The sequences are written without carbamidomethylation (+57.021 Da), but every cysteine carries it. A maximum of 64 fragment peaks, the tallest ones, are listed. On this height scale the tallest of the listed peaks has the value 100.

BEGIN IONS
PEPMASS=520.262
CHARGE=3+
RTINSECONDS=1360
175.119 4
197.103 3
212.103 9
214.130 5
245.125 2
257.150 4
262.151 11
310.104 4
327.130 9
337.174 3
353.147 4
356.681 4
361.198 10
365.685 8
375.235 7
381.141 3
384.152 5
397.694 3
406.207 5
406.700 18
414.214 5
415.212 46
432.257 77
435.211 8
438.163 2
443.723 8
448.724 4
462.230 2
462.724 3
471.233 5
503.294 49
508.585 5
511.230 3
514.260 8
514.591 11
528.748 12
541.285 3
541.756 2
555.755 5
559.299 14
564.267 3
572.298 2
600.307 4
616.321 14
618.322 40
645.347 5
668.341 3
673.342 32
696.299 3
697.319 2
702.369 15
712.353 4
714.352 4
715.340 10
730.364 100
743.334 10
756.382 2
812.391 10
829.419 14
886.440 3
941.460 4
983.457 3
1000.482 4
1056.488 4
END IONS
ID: GRFPTGGGPNDAGLSR - 0.99
PTMs: none
Elemental formula: C65H103N23O22
Calculated monoisotopic mass: 1557.7648 Da
Explained intensity: 92%
Source protein: L-glyceraldehyde 3-phosphate reductase (gpr4, A0A0D8FRD9)
Organism: Ferrimicrobium acidiphilum
Observed mass: 1557.764 Da
Assigned peaks:
175.119: y1
262.151: y2
375.235: y3
432.257: y4
503.294: y5
618.322: y6
829.419: y8
415.212: y8(2+)
886.440: y9
443.723: y9(2+)
1000.482: y11
214.130: b2
361.198: b3
559.299: b5
616.321: b6
673.342: b7
337.174: b7(2+)
730.364: b8
365.685: b8(2+)
414.214: b9(2+)
941.460: b10
471.233: b10(2+)
1056.488: b11
528.748: b11(2+)
564.267: b12(2+)
245.125: y2-NH3
600.307: y6-H2O
714.352: y7-H2O
715.340: y7-NH3
812.391: y8-NH3
406.207: y8-H2O(2+)
406.700: y8-NH3(2+)
435.211: y9-NH3(2+)
983.457: y11-NH3
197.103: b2-NH3
541.285: b5-H2O
712.353: b8-H2O
356.681: b8-H2O(2+)
462.230: b10-H2O(2+)
462.724: b10-NH3(2+)
555.755: b12-NH3(2+)
645.347: a7
702.369: a8
514.260: parent-H2O(3+)
514.591: parent-NH3(3+)
212.103: internal PN
327.130: internal PND
384.152: internal GPND

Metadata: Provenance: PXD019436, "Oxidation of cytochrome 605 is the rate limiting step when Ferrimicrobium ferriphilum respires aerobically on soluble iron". Origin (species): Ferrimicrobium acidiphilum DSM 19497. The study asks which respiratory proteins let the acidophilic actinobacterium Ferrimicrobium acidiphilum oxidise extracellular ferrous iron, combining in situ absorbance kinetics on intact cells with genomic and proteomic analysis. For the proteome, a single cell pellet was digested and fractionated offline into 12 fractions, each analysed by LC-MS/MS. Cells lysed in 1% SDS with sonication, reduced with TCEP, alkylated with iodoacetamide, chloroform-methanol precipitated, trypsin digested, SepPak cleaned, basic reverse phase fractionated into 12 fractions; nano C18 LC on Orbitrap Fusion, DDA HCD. Conditions of this sample: strain: DSM 19497; material: cells. Protease for the digest: trypsin. Spectra were recorded on Orbitrap Fusion using HCD fragmentation.